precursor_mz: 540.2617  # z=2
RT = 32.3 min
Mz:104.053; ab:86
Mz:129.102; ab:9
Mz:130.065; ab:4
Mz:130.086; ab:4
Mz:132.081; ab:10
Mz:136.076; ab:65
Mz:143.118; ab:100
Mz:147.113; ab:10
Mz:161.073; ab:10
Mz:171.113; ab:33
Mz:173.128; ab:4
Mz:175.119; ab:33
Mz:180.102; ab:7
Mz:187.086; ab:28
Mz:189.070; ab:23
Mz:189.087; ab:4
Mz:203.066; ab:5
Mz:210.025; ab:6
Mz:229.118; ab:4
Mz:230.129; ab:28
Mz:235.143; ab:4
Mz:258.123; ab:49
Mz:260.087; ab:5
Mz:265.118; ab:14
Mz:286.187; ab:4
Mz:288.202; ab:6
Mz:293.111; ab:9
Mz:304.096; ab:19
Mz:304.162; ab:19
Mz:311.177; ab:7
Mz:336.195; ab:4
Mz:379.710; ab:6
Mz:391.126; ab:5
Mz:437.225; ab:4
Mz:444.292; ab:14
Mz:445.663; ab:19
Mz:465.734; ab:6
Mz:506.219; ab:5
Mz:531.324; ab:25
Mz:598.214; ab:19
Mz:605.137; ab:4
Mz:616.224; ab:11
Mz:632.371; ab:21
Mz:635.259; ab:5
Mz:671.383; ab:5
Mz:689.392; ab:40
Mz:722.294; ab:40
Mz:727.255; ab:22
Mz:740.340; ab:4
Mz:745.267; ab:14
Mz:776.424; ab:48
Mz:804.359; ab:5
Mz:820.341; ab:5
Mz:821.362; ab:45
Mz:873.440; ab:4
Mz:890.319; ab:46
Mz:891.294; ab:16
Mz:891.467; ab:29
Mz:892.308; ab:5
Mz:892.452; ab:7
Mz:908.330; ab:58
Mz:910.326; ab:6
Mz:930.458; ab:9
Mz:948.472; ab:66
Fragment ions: 175.119 = y_1 +R | 288.202 = y_2 +L | 444.292 = y_4 +GV | 531.324 = y_5 +S | 632.371 = y_6 +T | 689.392 = y_7 +G | 776.424 = y_8 +S | 948.472 = y_10 +GD | 189.070 = b_2 +MG | 304.096 = b_3 +D | 391.126 = b_4 +S | 671.383 = y_7-H2O | 336.195 = y_7-H2O²⁺ | 379.710 = y_8-H2O²⁺ | 873.440 = y_9-H2O | 437.225 = y_9-H2O²⁺ | 930.458 = y_10-H2O | 465.734 = y_10-H2O²⁺ | 161.073 = a_2 | 260.087 = internal GDS | 104.053 = immonium M
Best hit: MGDSGTSGVLR, probability 99%
PTMs: none
Elemental formula: C42H74N14O17S
Calculated monoisotopic mass: 1078.5077 Da
Precursor mass error: +1.1 ppm
Cleavages seen: 9 of 10
Neutral mass: 1078.509 Da

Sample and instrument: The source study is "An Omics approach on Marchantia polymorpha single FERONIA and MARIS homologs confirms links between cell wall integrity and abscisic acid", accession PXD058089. Sample: Marchantia polymorpha. Sample conditions: run type: fraction series; material: thallus with rhizoids; pooled conditions: Tak-1, Tak-2, Mpfer-1, Mpmri-1; extract: strong cation exchange fractionation; fraction: SCX fraction 5. Peptides were produced with trypsin as the protease. Note that the data were acquired on Q Exactive Plus with HCD fragmentation.